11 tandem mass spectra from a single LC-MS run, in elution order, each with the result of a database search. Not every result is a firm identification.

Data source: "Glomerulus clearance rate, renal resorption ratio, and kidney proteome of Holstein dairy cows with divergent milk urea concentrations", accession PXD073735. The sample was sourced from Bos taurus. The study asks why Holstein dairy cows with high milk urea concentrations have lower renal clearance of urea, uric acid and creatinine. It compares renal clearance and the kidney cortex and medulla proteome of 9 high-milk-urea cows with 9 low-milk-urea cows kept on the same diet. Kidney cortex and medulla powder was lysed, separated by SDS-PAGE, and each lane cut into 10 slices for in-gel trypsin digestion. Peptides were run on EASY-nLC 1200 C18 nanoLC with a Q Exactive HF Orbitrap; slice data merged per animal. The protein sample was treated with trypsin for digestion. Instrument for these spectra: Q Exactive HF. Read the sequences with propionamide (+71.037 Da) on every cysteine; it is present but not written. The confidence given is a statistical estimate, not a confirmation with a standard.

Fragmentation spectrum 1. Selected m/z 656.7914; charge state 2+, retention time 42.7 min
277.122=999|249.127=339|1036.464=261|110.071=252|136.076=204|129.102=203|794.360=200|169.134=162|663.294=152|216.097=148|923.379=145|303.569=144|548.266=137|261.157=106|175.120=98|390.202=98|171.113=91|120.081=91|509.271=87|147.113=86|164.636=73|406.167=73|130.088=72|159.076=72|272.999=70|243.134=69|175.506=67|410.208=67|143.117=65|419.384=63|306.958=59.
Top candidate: LM(diox)IEMDGTENK
Confidence: fairly high, 90%
Close rivals: n/a
Error: -0.3 ppm
Source protein: Alpha-enolase (ENO1, Q9XSJ4)
Annotation:
277.122=999 b2|249.127=339 a2|1036.464=261 y9|110.071=252 ?|136.076=204 ?|129.102=203 y1-H2O|794.360=200 ?|169.134=162 ?|663.294=152 y6|216.097=148 ?|923.379=145 b8|303.569=144 ?|548.266=137 y5|261.157=106 y2|175.120=98 ?|390.202=98 b3|171.113=91 ?|120.081=91 ?|509.271=87 ?|147.113=86 y1|164.636=73 ?|406.167=73 internal M(diox)IE|130.088=72 y1-NH3|159.076=72 internal GT|272.999=70 ?|243.134=69 internal IE|175.506=67 ?|410.208=67 ?|143.117=65 ?|419.384=63 ?|306.958=59 ?.

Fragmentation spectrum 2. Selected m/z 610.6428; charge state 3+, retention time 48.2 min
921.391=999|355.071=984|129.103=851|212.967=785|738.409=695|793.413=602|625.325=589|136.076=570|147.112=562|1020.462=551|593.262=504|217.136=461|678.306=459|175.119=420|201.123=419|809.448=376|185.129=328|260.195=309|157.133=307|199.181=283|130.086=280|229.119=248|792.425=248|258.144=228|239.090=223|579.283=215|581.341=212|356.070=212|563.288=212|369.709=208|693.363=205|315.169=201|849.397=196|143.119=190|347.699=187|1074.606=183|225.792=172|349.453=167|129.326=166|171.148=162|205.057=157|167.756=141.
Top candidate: DLKPGNLAVNEDCELK as its M+1 isotope
Confidence: high, 99%
Close rivals: n/a
Source protein: Mitogen-activated protein kinase 13 (MAPK13, Q3T0N5)
Annotation:
921.391=999 y7|355.071=984 ?|129.103=851 y1-H2O|212.967=785 ?|738.409=695 b7|793.413=602 ?|625.325=589 b6|136.076=570 ?|147.112=562 y1|1020.462=551 y8|593.262=504 ?|217.136=461 ?|678.306=459 y5|175.119=420 ?|201.123=419 a2|809.448=376 b8|185.129=328 ?|260.195=309 y2|157.133=307 ?|199.181=283 ?|130.086=280 y1-NH3|229.119=248 b2|792.425=248 b8-NH3|258.144=228 ?|239.090=223 ?|579.283=215 ?|581.341=212 ?|356.070=212 ?|563.288=212 y4|369.709=208 b7²⁺|693.363=205 ?|315.169=201 ?|849.397=196 ?|143.119=190 ?|347.699=187 ?|1074.606=183 ?|225.792=172 ?|349.453=167 ?|129.326=166 ?|171.148=162 ?|205.057=157 ?|167.756=141 ?.

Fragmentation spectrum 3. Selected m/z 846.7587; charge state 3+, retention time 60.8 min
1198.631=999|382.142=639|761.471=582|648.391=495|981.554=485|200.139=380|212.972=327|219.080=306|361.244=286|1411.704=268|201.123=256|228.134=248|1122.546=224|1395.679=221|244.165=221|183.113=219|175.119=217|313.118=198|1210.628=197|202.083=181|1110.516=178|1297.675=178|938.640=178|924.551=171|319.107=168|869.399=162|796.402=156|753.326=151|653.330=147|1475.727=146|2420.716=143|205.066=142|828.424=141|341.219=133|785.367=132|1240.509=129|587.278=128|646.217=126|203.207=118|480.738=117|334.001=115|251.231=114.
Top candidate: QVLSNENTQLNSNN(deam)GYLSTVTIK
Confidence: medium, 75%
Close rivals: QVLSNENTQLNSN(deam)NGYLSTVTIK (very low, 20%)
The doubt is over which residue is modified.
Source protein: Complement C3 (C3, Q2UVX4)
Annotation, taking the likeliest candidate:
1198.631=999 ?|382.142=639 ?|761.471=582 y7|648.391=495 y6|981.554=485 y9|200.139=380 a2|212.972=327 ?|219.080=306 ?|361.244=286 y3|1411.704=268 y13|201.123=256 ?|228.134=248 b2|1122.546=224 ?|1395.679=221 ?|244.165=221 ?|183.113=219 ?|175.119=217 ?|313.118=198 ?|1210.628=197 y11|202.083=181 ?|1110.516=178 ?|1297.675=178 y12|938.640=178 ?|924.551=171 y8|319.107=168 ?|869.399=162 b8-NH3|796.402=156 ?|753.326=151 ?|653.330=147 b6-H2O|1475.727=146 ?|2420.716=143 ?|205.066=142 ?|828.424=141 ?|341.219=133 b3|785.367=132 b7|1240.509=129 ?|587.278=128 ?|646.217=126 ?|203.207=118 ?|480.738=117 ?|334.001=115 ?|251.231=114 ?.

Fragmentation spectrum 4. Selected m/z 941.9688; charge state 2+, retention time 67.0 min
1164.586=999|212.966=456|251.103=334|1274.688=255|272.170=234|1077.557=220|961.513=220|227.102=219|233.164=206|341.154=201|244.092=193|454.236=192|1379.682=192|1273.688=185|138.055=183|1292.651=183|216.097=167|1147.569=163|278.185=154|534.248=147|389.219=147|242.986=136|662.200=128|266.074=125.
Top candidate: LFQDSGAPDGTLNIIHGQ
Confidence: fairly high, 90%
Close rivals: n/a
Error: +0.5 ppm
Source protein: Methylmalonate-semialdehyde/malonate-semialdehyde dehydrogenase [acylating], mitochondrial (ALDH6A1, Q07536)
Termini: one end was not made by the enzyme
Annotation:
1164.586=999 y11|212.966=456 ?|251.103=334 ?|1274.688=255 ?|272.170=234 ?|1077.557=220 ?|961.513=220 ?|227.102=219 ?|233.164=206 a2|341.154=201 y3|244.092=193 internal QD|454.236=192 y4|1379.682=192 y14|1273.688=185 ?|138.055=183 ?|1292.651=183 y13|216.097=167 internal SGA|1147.569=163 y11-NH3|278.185=154 ?|534.248=147 ?|389.219=147 b3|242.986=136 ?|662.200=128 ?|266.074=125 ?.

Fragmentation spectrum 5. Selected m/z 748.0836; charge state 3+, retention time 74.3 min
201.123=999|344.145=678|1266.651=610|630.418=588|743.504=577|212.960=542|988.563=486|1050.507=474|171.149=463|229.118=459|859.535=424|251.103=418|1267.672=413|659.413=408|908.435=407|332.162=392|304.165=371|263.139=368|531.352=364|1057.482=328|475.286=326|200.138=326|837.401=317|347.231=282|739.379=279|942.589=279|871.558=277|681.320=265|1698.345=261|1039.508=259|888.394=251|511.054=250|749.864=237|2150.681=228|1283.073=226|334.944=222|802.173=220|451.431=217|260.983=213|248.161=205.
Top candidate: VVENPKDTSSLEAQIVALTVK as its M+1 isotope
Confidence: fairly high, 90%
Close rivals: n/a
Source protein: Small ribosomal subunit protein uS15m (MRPS15, P82913)
Annotation:
201.123=999 ?|344.145=678 ?|1266.651=610 ?|630.418=588 y6|743.504=577 y7|212.960=542 ?|988.563=486 ?|1050.507=474 ?|171.149=463 a2|229.118=459 ?|859.535=424 ?|251.103=418 ?|1267.672=413 ?|659.413=408 ?|908.435=407 ?|332.162=392 ?|304.165=371 ?|263.139=368 ?|531.352=364 y5|1057.482=328 ?|475.286=326 ?|200.138=326 ?|837.401=317 ?|347.231=282 y3|739.379=279 ?|942.589=279 y9|871.558=277 y8|681.320=265 ?|1698.345=261 ?|1039.508=259 b10-H2O|888.394=251 ?|511.054=250 ?|749.864=237 b14²⁺|2150.681=228 ?|1283.073=226 ?|334.944=222 ?|802.173=220 ?|451.431=217 ?|260.983=213 ?|248.161=205 ?.

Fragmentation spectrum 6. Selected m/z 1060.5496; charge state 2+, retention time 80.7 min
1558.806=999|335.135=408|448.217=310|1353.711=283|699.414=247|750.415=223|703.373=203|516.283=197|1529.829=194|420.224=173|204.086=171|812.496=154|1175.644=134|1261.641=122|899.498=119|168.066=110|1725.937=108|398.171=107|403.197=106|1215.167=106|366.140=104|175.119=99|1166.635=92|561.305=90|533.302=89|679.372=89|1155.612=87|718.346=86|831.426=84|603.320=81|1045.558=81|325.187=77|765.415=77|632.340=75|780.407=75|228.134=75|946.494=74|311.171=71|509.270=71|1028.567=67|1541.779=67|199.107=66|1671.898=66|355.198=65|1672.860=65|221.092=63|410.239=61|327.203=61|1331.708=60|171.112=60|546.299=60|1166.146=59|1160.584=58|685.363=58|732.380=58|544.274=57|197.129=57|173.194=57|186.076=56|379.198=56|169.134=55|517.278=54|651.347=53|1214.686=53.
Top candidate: GYNLLPSITDVTLENNLSR as its M+1 isotope
Confidence: high, 99%
Close rivals: n/a
Source protein: Huntingtin (HTT, E1B8E7)
Annotation:
1558.806=999 y14|335.135=408 b3|448.217=310 b4|1353.711=283 ?|699.414=247 ?|750.415=223 ?|703.373=203 ?|516.283=197 ?|1529.829=194 ?|420.224=173 a4|204.086=171 ?|812.496=154 ?|1175.644=134 ?|1261.641=122 y11|899.498=119 ?|168.066=110 ?|1725.937=108 ?|398.171=107 ?|403.197=106 ?|1215.167=106 ?|366.140=104 ?|175.119=99 y1|1166.635=92 ?|561.305=90 b5|533.302=89 ?|679.372=89 ?|1155.612=87 b11-H2O|718.346=86 ?|831.426=84 ?|603.320=81 y5|1045.558=81 y9|325.187=77 ?|765.415=77 ?|632.340=75 ?|780.407=75 ?|228.134=75 ?|946.494=74 y8|311.171=71 ?|509.270=71 ?|1028.567=67 ?|1541.779=67 y14-NH3|199.107=66 ?|1671.898=66 y15|355.198=65 ?|1672.860=65 ?|221.092=63 b2|410.239=61 ?|327.203=61 ?|1331.708=60 ?|171.112=60 ?|546.299=60 ?|1166.146=59 ?|1160.584=58 y10|685.363=58 ?|732.380=58 ?|544.274=57 b5-NH3|197.129=57 ?|173.194=57 ?|186.076=56 ?|379.198=56 ?|169.134=55 ?|517.278=54 ?|651.347=53 ?|1214.686=53 ?.

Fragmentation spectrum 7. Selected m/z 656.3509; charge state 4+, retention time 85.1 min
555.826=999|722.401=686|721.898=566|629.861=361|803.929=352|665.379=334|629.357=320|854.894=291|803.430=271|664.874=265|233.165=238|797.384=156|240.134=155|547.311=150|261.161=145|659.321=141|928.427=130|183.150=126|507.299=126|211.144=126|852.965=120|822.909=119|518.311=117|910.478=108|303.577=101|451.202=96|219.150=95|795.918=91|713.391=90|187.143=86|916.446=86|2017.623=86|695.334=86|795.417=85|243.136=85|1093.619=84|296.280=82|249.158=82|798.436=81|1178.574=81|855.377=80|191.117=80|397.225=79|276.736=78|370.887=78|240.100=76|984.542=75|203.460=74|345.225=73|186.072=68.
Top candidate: EKPLWFDVYNAFPPLREPVFR as its M+2 isotope
Confidence: fairly high, 90%
Close rivals: n/a
Source protein: Small ribosomal subunit protein mS23 (MRPS23, Q2NL27)
Annotation:
555.826=999 y9²⁺|722.401=686 y12²⁺+i|721.898=566 y12²⁺|629.861=361 y10²⁺+i|803.929=352 y13²⁺+i|665.379=334 y11²⁺+i|629.357=320 y10²⁺|854.894=291 ?|803.430=271 y13²⁺|664.874=265 y11²⁺|233.165=238 ?|797.384=156 ?|240.134=155 b2-H2O|547.311=150 y9-NH3²⁺|261.161=145 ?|659.321=141 internal PLWFD|928.427=130 ?|183.150=126 internal PL-CO|507.299=126 y8²⁺|211.144=126 internal PL|852.965=120 y14²⁺|822.909=119 ?|518.311=117 y4|910.478=108 y15²⁺|303.577=101 ?|451.202=96 ?|219.150=95 ?|795.918=91 ?|713.391=90 y12-NH3²⁺|187.143=86 ?|916.446=86 b7|2017.623=86 ?|695.334=86 ?|795.417=85 ?|243.136=85 ?|1093.619=84 y9-NH3|296.280=82 ?|249.158=82 ?|798.436=81 ?|1178.574=81 b9|855.377=80 ?|191.117=80 ?|397.225=79 internal PLW|276.736=78 ?|370.887=78 y9³⁺|240.100=76 ?|984.542=75 ?|203.460=74 ?|345.225=73 ?|186.072=68 ?.

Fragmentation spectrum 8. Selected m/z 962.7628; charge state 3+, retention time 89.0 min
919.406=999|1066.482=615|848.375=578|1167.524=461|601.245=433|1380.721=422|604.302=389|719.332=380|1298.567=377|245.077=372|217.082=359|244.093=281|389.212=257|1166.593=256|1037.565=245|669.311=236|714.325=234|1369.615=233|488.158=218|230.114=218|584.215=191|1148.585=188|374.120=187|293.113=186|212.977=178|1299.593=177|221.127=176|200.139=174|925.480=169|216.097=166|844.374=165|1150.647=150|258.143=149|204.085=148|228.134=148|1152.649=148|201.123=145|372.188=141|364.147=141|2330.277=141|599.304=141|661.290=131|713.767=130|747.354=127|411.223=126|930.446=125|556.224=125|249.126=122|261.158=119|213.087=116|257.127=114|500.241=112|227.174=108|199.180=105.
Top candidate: DEENLLFYSIYEAMTFAEDSQNQK as its M+1 isotope
Confidence: high, 99%
Close rivals: n/a
Source protein: Sulfate transporter (SLC26A2, Q9BEG8)
Annotation:
919.406=999 y8|1066.482=615 y9|848.375=578 y7|1167.524=461 y10|601.245=433 b5|1380.721=422 ?|604.302=389 y5|719.332=380 y6|1298.567=377 y11|245.077=372 b2|217.082=359 a2|244.093=281 internal EN|389.212=257 y3|1166.593=256 ?|1037.565=245 ?|669.311=236 ?|714.325=234 b6|1369.615=233 y12|488.158=218 b4|230.114=218 ?|584.215=191 b5-NH3|1148.585=188 ?|374.120=187 b3|293.113=186 internal YE|212.977=178 ?|1299.593=177 ?|221.127=176 ?|200.139=174 internal NL-CO|925.480=169 ?|216.097=166 internal SQ|844.374=165 b7-NH3|1150.647=150 ?|258.143=149 y2-NH3|204.085=148 ?|228.134=148 internal NL|1152.649=148 ?|201.123=145 internal SI|372.188=141 y3-NH3|364.147=141 internal YEA|2330.277=141 ?|599.304=141 ?|661.290=131 ?|713.767=130 ?|747.354=127 ?|411.223=126 ?|930.446=125 ?|556.224=125 ?|249.126=122 ?|261.158=119 internal LF|213.087=116 ?|257.127=114 ?|500.241=112 y4-NH3|227.174=108 internal LL|199.180=105 internal LL-CO.

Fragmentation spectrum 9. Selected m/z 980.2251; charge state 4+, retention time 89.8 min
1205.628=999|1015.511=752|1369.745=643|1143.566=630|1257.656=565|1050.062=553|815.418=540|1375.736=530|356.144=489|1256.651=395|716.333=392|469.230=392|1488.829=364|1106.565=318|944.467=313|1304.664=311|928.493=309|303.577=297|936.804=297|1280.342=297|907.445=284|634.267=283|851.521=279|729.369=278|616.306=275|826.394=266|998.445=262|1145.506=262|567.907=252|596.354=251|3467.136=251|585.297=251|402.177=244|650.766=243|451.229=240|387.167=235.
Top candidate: YAWEAFDGHGQDSSGPLPEELFLLLQSLVMATHEK as its M+2 isotope
Confidence: low, 45%
Close rivals: YAWEAFDGHGQ(deam)DSSGPLPEELFLLLQSLVMATHEK as its M+1 isotope (very low, 15%)
The 1 Da shift has two readings: isotope or deamidation.
Annotation, taking the likeliest candidate:
1205.628=999 ?|1015.511=752 y9|1369.745=643 y12|1143.566=630 y10|1257.656=565 y11+i|1050.062=553 ?|815.418=540 y7|1375.736=530 ?|356.144=489 internal PEE|1256.651=395 y11|716.333=392 y6|469.230=392 internal LPEE|1488.829=364 ?|1106.565=318 ?|944.467=313 ?|1304.664=311 ?|928.493=309 y8|303.577=297 ?|936.804=297 ?|1280.342=297 ?|907.445=284 ?|634.267=283 ?|851.521=279 ?|729.369=278 ?|616.306=275 ?|826.394=266 ?|998.445=262 ?|1145.506=262 ?|567.907=252 ?|596.354=251 ?|3467.136=251 ?|585.297=251 y5|402.177=244 ?|650.766=243 ?|451.229=240 ?|387.167=235 ?.

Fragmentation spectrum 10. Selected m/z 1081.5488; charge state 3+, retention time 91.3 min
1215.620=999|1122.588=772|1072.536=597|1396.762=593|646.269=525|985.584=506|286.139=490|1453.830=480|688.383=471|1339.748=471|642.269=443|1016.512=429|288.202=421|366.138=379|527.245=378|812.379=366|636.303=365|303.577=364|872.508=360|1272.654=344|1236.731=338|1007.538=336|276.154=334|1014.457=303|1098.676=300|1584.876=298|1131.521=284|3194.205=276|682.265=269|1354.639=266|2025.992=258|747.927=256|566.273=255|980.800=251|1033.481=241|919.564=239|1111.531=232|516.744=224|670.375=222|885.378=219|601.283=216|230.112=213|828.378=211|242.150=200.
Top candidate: AVDPDSNLWTEGMLQMAFHILALGLLEEK as its M+1 isotope
Confidence: fairly high, 90%
Close rivals: n/a
Source protein: E3 ubiquitin-protein ligase (UBR1, E1BIW0)
Annotation:
1215.620=999 y21²⁺|1122.588=772 y20²⁺|1072.536=597 ?|1396.762=593 ?|646.269=525 ?|985.584=506 y9|286.139=490 b3|1453.830=480 y13|688.383=471 y6|1339.748=471 ?|642.269=443 ?|1016.512=429 ?|288.202=421 ?|366.138=379 ?|527.245=378 internal PDSNL|812.379=366 b8|636.303=365 ?|303.577=364 ?|872.508=360 y8|1272.654=344 ?|1236.731=338 ?|1007.538=336 y18²⁺|276.154=334 y2|1014.457=303 ?|1098.676=300 y10|1584.876=298 y14|1131.521=284 ?|3194.205=276 ?|682.265=269 b7-NH3|1354.639=266 ?|2025.992=258 ?|747.927=256 ?|566.273=255 ?|980.800=251 ?|1033.481=241 ?|919.564=239 ?|1111.531=232 ?|516.744=224 ?|670.375=222 y6-H2O|885.378=219 ?|601.283=216 ?|230.112=213 ?|828.378=211 ?|242.150=200 internal ALG.

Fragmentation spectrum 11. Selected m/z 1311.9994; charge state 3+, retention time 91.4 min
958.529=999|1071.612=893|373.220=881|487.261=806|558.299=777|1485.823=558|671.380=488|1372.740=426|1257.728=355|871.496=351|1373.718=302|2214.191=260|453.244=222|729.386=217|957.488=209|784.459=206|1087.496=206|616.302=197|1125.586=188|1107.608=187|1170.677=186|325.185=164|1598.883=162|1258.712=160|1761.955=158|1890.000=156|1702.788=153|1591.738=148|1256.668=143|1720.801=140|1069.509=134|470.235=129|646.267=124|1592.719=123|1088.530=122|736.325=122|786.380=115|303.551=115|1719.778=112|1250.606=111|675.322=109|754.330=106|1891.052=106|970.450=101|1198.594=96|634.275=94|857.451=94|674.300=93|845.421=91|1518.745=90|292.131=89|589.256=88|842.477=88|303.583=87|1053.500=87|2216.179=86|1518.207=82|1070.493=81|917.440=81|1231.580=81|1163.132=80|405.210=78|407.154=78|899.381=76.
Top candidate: TVDQYFYGIYN(deam)NIQPAGVQYILDSVISSLLANPTR
Confidence: low, 45%
Close rivals: TVDQYFYGIYNN(deam)IQPAGVQYILDSVISSLLANPTR (very low, 25%); TVDQYFYGIYNNIQPAGVQYILDSVISSLLANPTR as its M+1 isotope (very low, 10%); TVDQYFYGIYNNIQ(deam)PAGVQYILDSVISSLLANPTR (very low, 10%)
The 1 Da shift has two readings: isotope or deamidation.
Source protein: Lysosomal alpha-mannosidase (MAN2B1, Q29451)
Annotation, taking the likeliest candidate:
958.529=999 y9|1071.612=893 y10|373.220=881 y3|487.261=806 y4|558.299=777 y5|1485.823=558 y14|671.380=488 y6|1372.740=426 y13|1257.728=355 y12|871.496=351 y8|1373.718=302 ?|2214.191=260 y21|453.244=222 internal NIQP|729.386=217 ?|957.488=209 ?|784.459=206 y7|1087.496=206 b9|616.302=197 internal PAGVQY|1125.586=188 ?|1107.608=187 y21²⁺|1170.677=186 y11|325.185=164 internal PAGV|1598.883=162 y15|1258.712=160 ?|1761.955=158 y16|1890.000=156 y17|1702.788=153 b14-H2O|1591.738=148 ?|1256.668=143 ?|1720.801=140 b14|1069.509=134 b9-H2O|470.235=129 y4-NH3|646.267=124 ?|1592.719=123 b13|1088.530=122 ?|736.325=122 b6-H2O|786.380=115 ?|303.551=115 ?|1719.778=112 ?|1250.606=111 ?|675.322=109 ?|754.330=106 b6|1891.052=106 ?|970.450=101 ?|1198.594=96 ?|634.275=94 ?|857.451=94 ?|674.300=93 ?|845.421=91 ?|1518.745=90 ?|292.131=89 ?|589.256=88 b5-H2O|842.477=88 ?|303.583=87 ?|1053.500=87 ?|2216.179=86 ?|1518.207=82 ?|1070.493=81 b9-NH3|917.440=81 ?|1231.580=81 ?|1163.132=80 y22-NH3²⁺|405.210=78 internal QYI|407.154=78 internal DQY|899.381=76 b7-H2O.